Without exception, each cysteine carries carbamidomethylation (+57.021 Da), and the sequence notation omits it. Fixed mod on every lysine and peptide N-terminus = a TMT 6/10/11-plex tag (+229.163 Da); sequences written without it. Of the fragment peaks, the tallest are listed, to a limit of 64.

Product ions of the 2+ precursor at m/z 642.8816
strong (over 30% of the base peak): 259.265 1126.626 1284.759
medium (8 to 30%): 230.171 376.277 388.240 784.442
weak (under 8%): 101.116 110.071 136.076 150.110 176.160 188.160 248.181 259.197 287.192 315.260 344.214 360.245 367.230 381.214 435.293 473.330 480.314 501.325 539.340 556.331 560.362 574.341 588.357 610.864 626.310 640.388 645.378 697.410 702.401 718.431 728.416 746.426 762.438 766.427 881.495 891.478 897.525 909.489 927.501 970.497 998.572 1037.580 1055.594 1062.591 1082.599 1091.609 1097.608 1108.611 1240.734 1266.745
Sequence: GTISGTYK [high, 99%]
Monoisotopic mass: 1283.7491 Da; Share of listed intensity explained: 47%; Backbone bonds with an ion: 7 of 7; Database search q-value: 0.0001; From protein: Uncharacterized protein YhaP (yhaP, O07523); Precursor neutral mass: 1283.749 Da; Order not shown by the fragments: none
Annotation: {"Y immonium": 136.076, "whole tag": 230.171, "a1": 259.197, "b1": 287.192, "a2": 360.245, "y1": 376.277, "b2": 388.240, "a3": 473.330, "b3": 501.325, "y2": 539.340, "a4": 560.362, "b4": 588.357, "y3": 640.388, "b5": 645.378, "y4": 697.410, "a6": 718.431, "b6-H2O": 728.416, "b6": 746.426, "y5-H2O": 766.427, "y5": 784.442, "a7": 881.495, "b7-H2O": 891.478, "y6": 897.525, "b7": 909.489, "y7": 998.572, "precursor": 1284.759}

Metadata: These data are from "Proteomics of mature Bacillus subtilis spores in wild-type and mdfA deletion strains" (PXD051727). Material from Bacillus subtilis PY79 was analysed. Sample details: strain: PY79; material: mature spores; extract: high pH reversed-phase peptide fraction; fraction: 5. Digest: trypsin. For these measurements the instrument was Orbitrap Fusion.